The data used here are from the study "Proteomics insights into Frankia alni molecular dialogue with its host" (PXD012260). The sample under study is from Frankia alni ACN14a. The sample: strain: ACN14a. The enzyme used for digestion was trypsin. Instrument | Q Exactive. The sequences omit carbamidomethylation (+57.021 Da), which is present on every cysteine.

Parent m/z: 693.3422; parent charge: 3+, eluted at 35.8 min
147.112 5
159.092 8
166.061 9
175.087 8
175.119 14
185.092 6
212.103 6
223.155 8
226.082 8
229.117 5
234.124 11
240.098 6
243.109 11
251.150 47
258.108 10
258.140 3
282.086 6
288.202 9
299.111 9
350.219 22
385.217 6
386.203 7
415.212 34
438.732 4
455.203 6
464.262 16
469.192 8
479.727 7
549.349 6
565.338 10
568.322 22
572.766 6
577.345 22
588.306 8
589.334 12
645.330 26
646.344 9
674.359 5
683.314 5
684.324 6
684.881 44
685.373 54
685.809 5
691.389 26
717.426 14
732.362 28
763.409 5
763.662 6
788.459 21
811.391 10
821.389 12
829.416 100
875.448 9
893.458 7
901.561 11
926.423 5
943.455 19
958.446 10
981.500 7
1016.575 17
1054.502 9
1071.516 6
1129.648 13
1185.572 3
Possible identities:
1) LHVNLNW[Oxidation]NQNPSGGQQQK [strong, 90%]
PTMs: oxidation on W7
Formula: C88H136N30O29
Precursor mass error: -2.0 ppm
Explained intensity: 52%
Bonds covered: 13 of 17
Source protein: Tellurium resistance protein terA (Partial) (terA, Q0RDE9)
Position in protein: 44-61
Organism: Frankia alni
Order taken from the database: L1-H2, G14-Q17
Peak labels: 829.416 is y8, 251.150 is b2, 415.212 is y8^2, 732.362 is y7, 645.330 is y6, 691.389 is b6, 350.219 is b3, 577.345 is b5, 943.455 is y9, 464.262 is b4, 243.109 is NQ internal, 875.448 is b7-H2O, 223.155 is a2, 588.306 is y5, 159.092 is immonium W, 386.203 is y3-NH3, 893.458 is b7, 549.349 is a5, 1071.516 is y10, 212.103 is NP internal, 185.092 is PS internal, 385.217 is y3-H2O, 685.809 is y12-NH3^2, 147.112 is y1, 674.359 is b6-NH3, 926.423 is y9-NH3, 258.140 is y2-NH3, 1185.572 is y11